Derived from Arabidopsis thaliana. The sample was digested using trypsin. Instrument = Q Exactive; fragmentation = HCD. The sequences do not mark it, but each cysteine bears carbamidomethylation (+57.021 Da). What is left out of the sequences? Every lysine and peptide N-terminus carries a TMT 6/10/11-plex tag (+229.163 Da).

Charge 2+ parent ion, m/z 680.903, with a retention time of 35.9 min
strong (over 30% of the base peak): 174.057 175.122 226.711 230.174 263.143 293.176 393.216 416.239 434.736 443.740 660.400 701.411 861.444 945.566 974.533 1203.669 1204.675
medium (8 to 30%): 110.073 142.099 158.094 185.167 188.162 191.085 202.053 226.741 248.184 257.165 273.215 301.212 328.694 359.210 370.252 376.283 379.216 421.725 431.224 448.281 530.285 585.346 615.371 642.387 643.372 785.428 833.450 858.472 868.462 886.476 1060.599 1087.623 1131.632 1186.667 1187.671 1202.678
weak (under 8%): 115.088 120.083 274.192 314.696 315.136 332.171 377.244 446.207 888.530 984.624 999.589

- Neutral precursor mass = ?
  A neutral mass of 1359.791 Da follows from (m/z − 1.00728) × 2.

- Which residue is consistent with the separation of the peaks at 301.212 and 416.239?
  That is a gap of 115.027, so it matches aspartate (D) (residue mass 115.027).

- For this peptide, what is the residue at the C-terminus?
  The residue is arginine (R).

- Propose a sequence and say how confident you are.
  #1 ADGGLW[+31.9898]LLVR - 90%

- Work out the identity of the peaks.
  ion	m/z
y1-NH3	158.094
y1	175.122
tag ion	230.174
y2-NH3	257.165
a1	273.215
y2	274.192
b1	301.212
y3-NH3	370.252
b2	416.239
int GGLW[+31.9898]	446.207
b4	530.285
a5	615.371
b5	643.372
y5-NH3	701.411
a6	833.450
b6	861.444
y8	945.566
b7	974.533
y9	1060.599
b8	1087.623

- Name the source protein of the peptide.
  Photosystem II stability/assembly factor HCF136, chloroplastic (HCF136, O82660), residues 298 to 307; it is shared, with other genes numbering 3.

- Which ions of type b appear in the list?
  b1, b2, b4, b5, b6, b7 and b8.